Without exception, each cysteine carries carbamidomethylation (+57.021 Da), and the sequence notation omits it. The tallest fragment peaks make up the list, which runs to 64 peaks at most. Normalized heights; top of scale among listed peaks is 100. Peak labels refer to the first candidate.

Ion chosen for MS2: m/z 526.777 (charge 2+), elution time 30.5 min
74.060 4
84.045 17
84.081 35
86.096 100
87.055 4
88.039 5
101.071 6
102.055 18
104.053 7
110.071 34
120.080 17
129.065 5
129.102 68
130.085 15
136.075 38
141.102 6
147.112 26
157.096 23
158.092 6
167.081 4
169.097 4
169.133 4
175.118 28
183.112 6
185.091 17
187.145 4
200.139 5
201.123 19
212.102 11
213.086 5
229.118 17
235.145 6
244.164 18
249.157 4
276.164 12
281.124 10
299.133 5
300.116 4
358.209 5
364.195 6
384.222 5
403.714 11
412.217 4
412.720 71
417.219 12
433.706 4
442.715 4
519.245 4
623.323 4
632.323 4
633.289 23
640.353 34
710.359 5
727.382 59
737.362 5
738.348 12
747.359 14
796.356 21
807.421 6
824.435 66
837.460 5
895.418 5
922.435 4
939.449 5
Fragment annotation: y1 = 175.118, y2 = 276.164, y5 = 640.353, y6 = 727.382, y6 2+ = 364.195, y7 = 824.435, y7 2+ = 412.720, b2 = 229.118, y1-NH3 = 158.092, y5-NH3 = 623.323, y6-NH3 = 710.359, y7-H2O 2+ = 403.714, y8-NH3 = 922.435, a2 = 201.123, int PS-CO = 157.096, int PS-H2O = 167.081, int PS = 185.091, int DP = 213.086, int PSN-H2O = 281.124, int PSN = 299.133, int DPS = 300.116, int PSNI = 412.217, imm T = 74.060, imm L/I = 86.096, imm N = 87.055, imm D = 88.039, imm H = 110.071
Call: IDPSNIHTR [99%]
PTMs: none
Intensity explained: 55%
Bonds covered: 5 of 8
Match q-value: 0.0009
Protein: TNFRSF19 (MEDL_68545, A0A8S3VPP5)
Measured neutral mass: 1051.539 Da
Order not shown by the fragments: I1-D2, N5-H7

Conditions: The sample is from Mytilus edulis. Conditions of this sample: material: digestive gland mitochondria; extract: phosphoprotein enrichment; treatment: normoxic control. Enzymatic digestion was performed using trypsin. Spectrometer: Q Exactive.